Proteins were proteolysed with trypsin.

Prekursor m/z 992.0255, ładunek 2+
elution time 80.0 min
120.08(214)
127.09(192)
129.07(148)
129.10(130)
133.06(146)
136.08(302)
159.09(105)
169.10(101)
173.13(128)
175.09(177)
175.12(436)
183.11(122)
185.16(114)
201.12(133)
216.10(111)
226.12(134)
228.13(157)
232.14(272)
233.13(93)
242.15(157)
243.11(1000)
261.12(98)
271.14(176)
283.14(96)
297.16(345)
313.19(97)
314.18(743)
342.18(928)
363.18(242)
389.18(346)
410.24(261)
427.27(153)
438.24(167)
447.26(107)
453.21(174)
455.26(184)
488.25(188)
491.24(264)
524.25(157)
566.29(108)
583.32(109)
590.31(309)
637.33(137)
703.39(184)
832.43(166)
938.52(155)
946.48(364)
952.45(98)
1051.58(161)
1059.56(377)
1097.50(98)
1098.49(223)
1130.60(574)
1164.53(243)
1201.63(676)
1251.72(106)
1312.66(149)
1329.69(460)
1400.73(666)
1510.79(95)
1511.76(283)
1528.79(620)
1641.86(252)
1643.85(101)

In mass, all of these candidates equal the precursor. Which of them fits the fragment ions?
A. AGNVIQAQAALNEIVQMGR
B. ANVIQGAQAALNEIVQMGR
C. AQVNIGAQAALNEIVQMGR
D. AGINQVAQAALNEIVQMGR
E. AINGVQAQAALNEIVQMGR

Candidate A. The b and y ions that match come to 20 for A, 14 for B, 14 for C, 16 for D and 16 for E.

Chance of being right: 99%
Identified fragments: [(243.11, "b3"), (342.18, "b4"), (314.18, "a4"), (1201.63, "y11"), (1400.73, "y13"), (1528.79, "y14"), (1130.60, "y10"), (1329.69, "y12"), (175.12, "y1"), (1059.56, "y9"), (946.48, "y8"), (590.31, "y5"), (1511.76, "y14-NH3"), (232.14, "y2"), (491.24, "y4"), (1641.86, "y15"), (363.18, "y3"), (455.26, "b5"), (703.39, "y6"), (271.14, "GNV internal"), (438.24, "b5-NH3"), (832.43, "y7"), (242.15, "IQ internal"), (228.13, "LN internal"), (427.27, "a5"), (1312.66, "y12-NH3"), (129.07, "b2"), (637.33, "b7-NH3"), (583.32, "b6"), (566.29, "b6-NH3"), (313.19, "IQA internal"), (1510.79, "y14-H2O")]